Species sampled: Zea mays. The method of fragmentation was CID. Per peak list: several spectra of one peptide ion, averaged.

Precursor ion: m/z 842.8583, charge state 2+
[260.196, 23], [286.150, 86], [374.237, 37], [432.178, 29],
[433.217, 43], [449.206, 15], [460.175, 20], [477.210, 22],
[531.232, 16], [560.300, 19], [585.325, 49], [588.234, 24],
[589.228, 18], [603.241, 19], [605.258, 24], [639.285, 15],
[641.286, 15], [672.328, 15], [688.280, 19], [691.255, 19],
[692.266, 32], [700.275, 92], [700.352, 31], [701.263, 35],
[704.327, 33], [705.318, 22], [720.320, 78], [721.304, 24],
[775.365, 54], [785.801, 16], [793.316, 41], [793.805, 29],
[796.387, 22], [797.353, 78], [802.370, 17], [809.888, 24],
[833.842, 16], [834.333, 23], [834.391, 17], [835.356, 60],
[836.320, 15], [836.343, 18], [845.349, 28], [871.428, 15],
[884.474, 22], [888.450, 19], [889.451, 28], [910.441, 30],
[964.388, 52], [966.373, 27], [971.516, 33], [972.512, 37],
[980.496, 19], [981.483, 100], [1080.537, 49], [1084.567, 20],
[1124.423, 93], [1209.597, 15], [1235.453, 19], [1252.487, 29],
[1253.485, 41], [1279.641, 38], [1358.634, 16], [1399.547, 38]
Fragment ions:
mz,ion
260.196,y2 +LK
374.237,y3 +N
560.300,y5 +GE
720.320,y6 +C[Carbamidomethyl]
835.356,y7 +D
964.388,y8 +E
1124.423,y9 +C[Carbamidomethyl]
1252.487,y10 +Q
1399.547,y11 +F
700.275,y11^2
793.316,y12^2 +W
286.150,b2 +VW
433.217,b3 +F
721.304,b5 +QC[Carbamidomethyl]
1235.453,y10-17
691.255,y11-18^2
833.842,precursor-18^2
834.333,precursor-17^2
793.805,y12^2 iso1
1253.485,y10 iso1
Proposed peptide: VWFQC[Carbamidomethyl]EDC[Carbamidomethyl]GENLK (prob. 99%)
Mods: carbamidomethylation on C5 and carbamidomethylation on C8 | Chemical formula: C72H105N19O24S2 | Theoretical neutral mass: 1683.7021 Da